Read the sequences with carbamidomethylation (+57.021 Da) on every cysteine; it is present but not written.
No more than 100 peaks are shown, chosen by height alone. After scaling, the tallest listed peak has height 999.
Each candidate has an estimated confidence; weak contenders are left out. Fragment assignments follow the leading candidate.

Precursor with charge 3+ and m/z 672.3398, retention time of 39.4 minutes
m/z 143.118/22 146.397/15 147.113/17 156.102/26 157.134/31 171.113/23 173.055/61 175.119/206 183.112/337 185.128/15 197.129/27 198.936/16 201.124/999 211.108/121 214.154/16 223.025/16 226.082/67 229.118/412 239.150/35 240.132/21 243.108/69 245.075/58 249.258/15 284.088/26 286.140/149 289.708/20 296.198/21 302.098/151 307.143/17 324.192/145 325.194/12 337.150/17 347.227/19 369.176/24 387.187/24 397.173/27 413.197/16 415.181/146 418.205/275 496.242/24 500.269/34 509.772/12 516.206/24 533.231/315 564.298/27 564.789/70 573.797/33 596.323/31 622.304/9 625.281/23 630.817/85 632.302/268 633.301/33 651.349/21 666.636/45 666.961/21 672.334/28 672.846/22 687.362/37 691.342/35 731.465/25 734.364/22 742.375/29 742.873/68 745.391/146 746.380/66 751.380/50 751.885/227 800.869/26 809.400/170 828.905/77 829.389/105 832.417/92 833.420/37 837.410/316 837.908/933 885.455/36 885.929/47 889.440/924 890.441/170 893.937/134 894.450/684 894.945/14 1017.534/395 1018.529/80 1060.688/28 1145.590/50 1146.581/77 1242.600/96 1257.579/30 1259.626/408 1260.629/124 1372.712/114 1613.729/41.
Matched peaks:
- y1, 175.119
- y3, 418.205
- y4, 533.231
- y5, 632.302
- y6, 745.391
- y7, 832.417
- y8, 889.440
- y9, 1017.534
- y10, 1145.590
- y11, 1259.626
- y12, 1372.712
- y13++, 751.380
- y15++, 837.410
- b2, 229.118
- y4-NH3, 516.206
- y9-H2O++, 500.269
- y10-H2O++, 564.298
- y10-NH3++, 564.789
- y11-NH3, 1242.600
- y13-H2O++, 742.375
- y13-NH3++, 742.873
- y15-NH3++, 828.905
- b2-H2O, 211.108
- b3-H2O, 324.192
- b5-H2O, 496.242
- b6-H2O, 625.281
- a2, 201.124
- int. LG-CO, 143.118
- int. LG, 171.113
- int. GD, 173.055
- int. NQ, 243.108
- int. DE, 245.075
- int. GDE-H2O, 284.088
- int. LGD, 286.140
- int. GDE, 302.098
- int. LGDE, 415.181
- b3-H2O M+1, 325.194
- y5 M+1, 633.301
- y7 M+1, 833.420
- y8 M+1, 890.441
- y9 M+1, 1018.529
- y11 M+1, 1260.629
Candidate sequences:
  EVLGDEINQKGSLVDQDR [0.99]
PTMs: none
Theoretical neutral mass: 2013.9967 Da
Precursor error: +0.4 ppm
Intensity explained: 64%
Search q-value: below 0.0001

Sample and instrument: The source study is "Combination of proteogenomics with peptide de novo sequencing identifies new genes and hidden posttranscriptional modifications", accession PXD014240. Species sampled: Sordaria macrospora. The sample: strain: R19027 (wild type); genotype: wild type; genome: PRJNA391581; material: mycelium; time: 7 days; medium: BMM liquid medium; method: trypsin digestion, pH 8. The enzyme used for digestion was trypsin.